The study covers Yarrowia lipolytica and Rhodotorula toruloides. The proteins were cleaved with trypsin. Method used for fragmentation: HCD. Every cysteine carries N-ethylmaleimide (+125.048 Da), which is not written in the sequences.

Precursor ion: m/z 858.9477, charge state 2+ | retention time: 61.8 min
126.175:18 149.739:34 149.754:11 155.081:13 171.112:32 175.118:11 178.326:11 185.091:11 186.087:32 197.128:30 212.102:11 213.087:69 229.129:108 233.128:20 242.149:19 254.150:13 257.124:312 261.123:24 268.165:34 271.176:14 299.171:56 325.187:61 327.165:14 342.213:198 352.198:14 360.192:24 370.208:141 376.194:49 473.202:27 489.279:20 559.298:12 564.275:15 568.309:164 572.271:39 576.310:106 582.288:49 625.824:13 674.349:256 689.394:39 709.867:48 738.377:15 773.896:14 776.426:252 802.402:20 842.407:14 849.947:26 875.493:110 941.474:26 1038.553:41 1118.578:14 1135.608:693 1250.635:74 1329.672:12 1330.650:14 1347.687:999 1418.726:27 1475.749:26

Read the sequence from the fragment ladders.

The precursor appears at m/z 858.9477 with charge 2+; its neutral mass is 1715.881 Da.

The y ladder begins at 19.018 (water plus a proton) and is read from the C-terminus:
y1 175.118: +156.100 = R
y3 376.194: +201.076 = a gap that could be N + S
y4 489.279: +113.085 = L/I
y5 576.310: +87.031 = S
y6 689.394: +113.084 = L/I
y7 776.426: +87.032 = S
y8 875.493: +99.067 = V
y9 1038.553: +163.060 = Y
y10 1135.608: +97.055 = P
y11 1250.635: +115.027 = D
y12 1347.687: +97.052 = P
y13 1418.726: +71.039 = A
y14 1475.749: +57.023 = G
Last y ion to whole peptide (MH+): 241.14 = a gap that could be L/I + Q

b ions read from the N-terminal end; the starting point is a proton (1.007):
b2 171.112: +170.105 = a gap that could be A + V, or G + L/I
b3 242.149: +71.037 = A
b4 299.171: +57.022 = G
b5 370.208: +71.037 = A
b7 582.288: +212.080 = a gap that could be D + P
b9 842.407: +260.119 = a gap that could be L/I + M(+15.99), or P + Y
b10 941.474: +99.067 = V

Partial sequence: <gap 170.105>AGAPDPYVSLSL<gap 201.076>R. L stands for leucine or isoleucine, which have the same mass.

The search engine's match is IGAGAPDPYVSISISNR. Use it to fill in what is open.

170.105: IG, 170.106 by calculation
201.076: SN, 201.075 by calculation
Peptide mass: 1715.884 Da (calculated).

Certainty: 0.99
Fragment ions:
mz,ion
175.118,y1 +R
376.194,y3 +SN
489.279,y4 +I
576.310,y5 +S
689.394,y6 +I
776.426,y7 +S
875.493,y8 +V
1038.553,y9 +Y
1135.608,y10 +P
568.309,y10²⁺
1250.635,y11 +D
625.824,y11²⁺
1347.687,y12 +P
674.349,y12²⁺
1418.726,y13 +A
709.867,y13²⁺
1475.749,y14 +G
738.377,y14²⁺
773.896,y15²⁺ +A
802.402,y16²⁺ +G
171.112,b2 +IG
242.149,b3 +A
299.171,b4 +G
370.208,b5 +A
582.288,b7 +PD
842.407,b9 +PY
941.474,b10 +V
1118.578,y10-NH3
559.298,y10-H2O²⁺
1329.672,y12-H2O
352.198,b5-H2O
564.275,b7-H2O
271.176,a4
342.213,a5
849.947,p-H2O²⁺
185.091,int. PD-CO
186.087,int. GAG
213.087,int. PD
233.128,int. PY-CO
257.124,int. GAGA
261.123,int. PY
360.192,int. PYV
473.202,int. PDPY
572.271,int. PDPYV